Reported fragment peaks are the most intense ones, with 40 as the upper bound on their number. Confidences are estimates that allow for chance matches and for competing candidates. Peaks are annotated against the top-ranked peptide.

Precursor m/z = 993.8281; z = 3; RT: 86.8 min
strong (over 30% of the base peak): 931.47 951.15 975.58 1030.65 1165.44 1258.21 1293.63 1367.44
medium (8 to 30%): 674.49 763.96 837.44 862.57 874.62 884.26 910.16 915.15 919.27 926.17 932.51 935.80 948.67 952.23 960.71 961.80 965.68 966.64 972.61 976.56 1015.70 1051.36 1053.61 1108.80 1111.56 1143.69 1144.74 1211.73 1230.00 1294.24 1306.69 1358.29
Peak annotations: 674.49 = y(6), 763.96 = b(14)^2, 837.44 = b(15)^2, 874.62 = y(8), 910.16 = b(16)-18^2, 919.27 = b(16)^2, 931.47 = y(9), 932.51 = y(9) 13C, 951.15 = y(17)^2, 966.64 = b(9) or b(17)-18^2, 975.58 = b(17)^2, 1030.65 = y(10), 1051.36 = y(19)^2, 1053.61 = b(19)^2, 1108.80 = y(20)^2, 1143.69 = y(11), 1144.74 = y(11) 13C, 1165.44 = y(21)^2, 1230.00 = y(22)^2, 1258.21 = y(23)^2, 1293.63 = y(24)^2, 1306.69 = y(12), 1367.44 = y(25)^2
Peptide candidates:
1. M[Oxidation]VFAGELDSLPEQAFYLVGSIDEVIAK, carrying a sodium ion in place of a proton (+21.982 Da) at an undetermined site, probability 90%

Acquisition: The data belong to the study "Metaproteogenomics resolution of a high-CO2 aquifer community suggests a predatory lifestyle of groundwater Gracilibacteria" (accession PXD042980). Experimental condition: organism: groundwater microbial community; material: filtered groundwater biomass; setting: high-CO2 cold-water geyser groundwater; extract: SDS protein extract, in-gel tryptic digest. Protease used: trypsin. Recorded with CID fragmentation (instrument: LTQ Orbitrap Elite). The fragment scans are low resolution (about ±0.5 m/z).